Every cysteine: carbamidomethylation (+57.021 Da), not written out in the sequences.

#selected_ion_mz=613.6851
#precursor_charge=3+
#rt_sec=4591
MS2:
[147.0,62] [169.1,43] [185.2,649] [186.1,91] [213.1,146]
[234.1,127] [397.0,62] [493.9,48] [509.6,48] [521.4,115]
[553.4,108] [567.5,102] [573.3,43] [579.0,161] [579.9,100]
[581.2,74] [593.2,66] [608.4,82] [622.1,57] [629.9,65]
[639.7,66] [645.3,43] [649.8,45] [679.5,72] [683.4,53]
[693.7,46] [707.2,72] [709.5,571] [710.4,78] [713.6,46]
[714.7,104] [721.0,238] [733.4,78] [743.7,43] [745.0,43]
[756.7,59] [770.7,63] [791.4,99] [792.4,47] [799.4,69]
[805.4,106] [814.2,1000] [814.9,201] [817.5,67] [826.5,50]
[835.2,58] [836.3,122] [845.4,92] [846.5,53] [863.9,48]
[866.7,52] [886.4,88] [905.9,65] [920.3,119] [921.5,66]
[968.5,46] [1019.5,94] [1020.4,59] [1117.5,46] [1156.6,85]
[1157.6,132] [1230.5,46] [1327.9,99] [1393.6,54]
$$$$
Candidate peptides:
1. LVSVGNIHVEPLALYSK: very strong
Modified residues: none
Monoisotopic mass: 1838.0302 Da
Mass error: +1.8 ppm
Explained intensity: 48%
Cleavages seen: 12 of 16
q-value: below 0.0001
Source protein: Lipoprotein (HMPREF0389_01457, D6GTL9)
Neutral mass: 1838.033 Da
Order not shown by the fragments: S3-V4, G5-I7, A13-L14
Peak annotations:
mz,ion
147.0,y1 +K
234.1,y2 +S
397.0,y3 +Y
581.2,y5 +AL
791.4,y7 +PL
920.3,y8 +E
1019.5,y9 +V
1156.6,y10 +H
579.0,y10^2
721.0,y13^2 +GNI
814.2,y15^2 +SV
863.9,y16^2 +V
213.1,b2 +LV
683.4,b7
573.3,b11^2
629.9,b12^2 +L
185.2,a2
805.4,y15-NH3^2 or y15-H2O^2
792.4,y7 13C
921.5,y8 13C
1020.4,y9 13C

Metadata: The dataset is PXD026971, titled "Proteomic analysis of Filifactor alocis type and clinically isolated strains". The sample comes from Filifactor alocis. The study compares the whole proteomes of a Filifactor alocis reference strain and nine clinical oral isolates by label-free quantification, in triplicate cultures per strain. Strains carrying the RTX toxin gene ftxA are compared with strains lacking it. Sample details: material: cells; medium: fastidious anaerobe agar; time: 3 days; extract: tryptic digest (PreOmics iST). Proteolysis was carried out with trypsin. Acquisition: HCD on Orbitrap Fusion. The fragment scans are low resolution (about ±0.5 m/z).